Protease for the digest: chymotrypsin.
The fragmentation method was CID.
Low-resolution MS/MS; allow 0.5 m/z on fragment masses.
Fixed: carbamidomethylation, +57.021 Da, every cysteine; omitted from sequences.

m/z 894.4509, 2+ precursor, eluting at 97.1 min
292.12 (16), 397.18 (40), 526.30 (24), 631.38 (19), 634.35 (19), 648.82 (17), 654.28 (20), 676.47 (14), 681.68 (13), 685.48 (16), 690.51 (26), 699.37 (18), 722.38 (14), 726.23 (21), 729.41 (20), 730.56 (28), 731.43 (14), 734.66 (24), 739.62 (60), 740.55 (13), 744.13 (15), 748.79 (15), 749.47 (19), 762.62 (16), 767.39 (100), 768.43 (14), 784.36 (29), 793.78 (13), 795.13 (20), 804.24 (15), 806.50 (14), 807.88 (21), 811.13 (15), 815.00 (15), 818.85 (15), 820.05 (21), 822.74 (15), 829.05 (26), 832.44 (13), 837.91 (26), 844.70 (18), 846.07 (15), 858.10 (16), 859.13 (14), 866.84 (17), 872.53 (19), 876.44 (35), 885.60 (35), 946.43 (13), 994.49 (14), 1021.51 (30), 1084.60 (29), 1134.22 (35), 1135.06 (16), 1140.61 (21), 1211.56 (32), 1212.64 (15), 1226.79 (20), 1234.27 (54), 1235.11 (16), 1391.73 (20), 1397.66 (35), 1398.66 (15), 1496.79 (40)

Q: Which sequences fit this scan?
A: PPSDEQLKSGTASVVCL (confidence 0.99)

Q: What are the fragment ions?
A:
292.12 → y2
397.18 → b4
526.30 → b5
654.28 → b6
699.37 → b14++
749.47 → y7
767.39 → b7
768.43 → b7 13C
806.50 → y8
829.05 → b16++
846.07 → y16++
885.60 → precursor-H2O++
1021.51 → y10
1140.61 → b11
1211.56 → b12
1212.64 → b12 13C
1391.73 → y13
1397.66 → b14
1398.66 → b14 13C
1496.79 → b15